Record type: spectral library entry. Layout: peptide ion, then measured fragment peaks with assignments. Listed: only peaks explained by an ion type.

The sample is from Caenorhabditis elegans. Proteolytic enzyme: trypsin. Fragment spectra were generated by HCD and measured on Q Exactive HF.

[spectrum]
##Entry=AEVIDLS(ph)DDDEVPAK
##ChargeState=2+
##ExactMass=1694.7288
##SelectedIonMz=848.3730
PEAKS
129.102|0.08 = y1-H2O
130.086|0.04 = y1-NH3
141.102|0.02 = int PA-CO
147.113|0.16 = y1
169.098|0.04 = int PA
173.092|0.18 = a2
185.165|0.11 = int VI-CO
201.087|0.91 = b2
201.125|0.02 = y2-NH3
213.159|0.03 = int VI
218.150|0.11 = y2
229.119|0.08 = int EV
272.160|0.08 = a3
282.145|0.02 = b3-H2O
297.193|0.02 = y3-H2O
300.156|0.65 = b3
315.203|1.00 = y3
328.187|0.13 = int VID
414.272|0.16 = y4
528.271|0.03 = b5
543.310|0.04 = y5
658.343|0.03 = y6
773.370|0.04 = y7
888.401|0.04 = y8
1055.401|0.07 = y9
1070.503|0.19 = y10-H3PO4
1185.527|0.37 = y11-H3PO4
1283.501|0.08 = y11
1298.610|0.12 = y12-H3PO4
Confidence: 99%